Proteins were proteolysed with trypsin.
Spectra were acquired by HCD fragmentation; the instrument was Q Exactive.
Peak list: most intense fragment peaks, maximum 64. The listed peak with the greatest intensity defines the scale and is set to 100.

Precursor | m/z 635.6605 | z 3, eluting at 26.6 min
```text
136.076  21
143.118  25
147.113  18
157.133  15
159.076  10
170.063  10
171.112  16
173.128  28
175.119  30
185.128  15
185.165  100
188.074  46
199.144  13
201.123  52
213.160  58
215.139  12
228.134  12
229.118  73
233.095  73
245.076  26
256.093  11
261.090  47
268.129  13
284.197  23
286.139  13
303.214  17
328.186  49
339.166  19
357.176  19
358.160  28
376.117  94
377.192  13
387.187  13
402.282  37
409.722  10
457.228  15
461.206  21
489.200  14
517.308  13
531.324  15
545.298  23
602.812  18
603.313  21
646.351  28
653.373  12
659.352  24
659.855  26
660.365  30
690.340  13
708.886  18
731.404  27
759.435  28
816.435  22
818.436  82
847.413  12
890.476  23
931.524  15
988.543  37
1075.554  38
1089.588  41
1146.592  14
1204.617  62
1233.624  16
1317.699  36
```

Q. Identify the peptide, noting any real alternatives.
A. MEDLVIDTGLSAEEVRK
How sure: secure
Lower-ranked matches: nothing close

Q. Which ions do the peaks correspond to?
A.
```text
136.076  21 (?)
143.118  25 (internal GL-CO)
147.113  18 (y1)
157.133  15 (?)
159.076  10 (internal TG)
170.063  10 (?)
171.112  16 (internal GL)
173.128  28 (internal LS-CO)
175.119  30 (?)
185.128  15 (?)
185.165  100 (internal LV-CO)
188.074  46 (?)
199.144  13 (?)
201.123  52 (internal LS)
213.160  58 (internal LV)
215.139  12 (?)
228.134  12 (?)
229.118  73 (internal DL)
233.095  73 (a2)
245.076  26 (internal ED)
256.093  11 (?)
261.090  47 (b2)
268.129  13 (?)
284.197  23 (?)
286.139  13 (?)
303.214  17 (y2)
328.186  49 (internal DLV)
339.166  19 (?)
357.176  19 (?)
358.160  28 (internal EDL)
376.117  94 (b3)
377.192  13 (?)
387.187  13 (internal IDTG)
402.282  37 (y3)
409.722  10 (y7(2+))
457.228  15 (internal EDLV)
461.206  21 (a4)
489.200  14 (b4)
517.308  13 (?)
531.324  15 (y4)
545.298  23 (y10(2+))
602.812  18 (y11(2+))
603.313  21 (y11(2+) M+1)
646.351  28 (?)
653.373  12 (?)
659.352  24 (y12(2+))
659.855  26 (y12(2+) M+1)
660.365  30 (y5)
690.340  13 (?)
708.886  18 (y13(2+))
731.404  27 (y6)
759.435  28 (?)
816.435  22 (?)
818.436  82 (y7)
847.413  12 (?)
890.476  23 (?)
931.524  15 (y8)
988.543  37 (y9)
1075.554  38 (?)
1089.588  41 (y10)
1146.592  14 (?)
1204.617  62 (y11)
1233.624  16 (?)
1317.699  36 (y12)
```

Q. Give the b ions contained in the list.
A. b2, b3 and b4.

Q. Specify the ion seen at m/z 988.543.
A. The identity of the m/z 988.543 peak is y9: the last 9 residues (GLSAEEVRK), charge 1+.

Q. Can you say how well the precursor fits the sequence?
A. Error in ppm: +1.9 (calculated m/z 635.6593).

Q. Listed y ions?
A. y1, y2, y3, y4, y5, y6, y7, y8, y9, y10, y11, y12 and y13.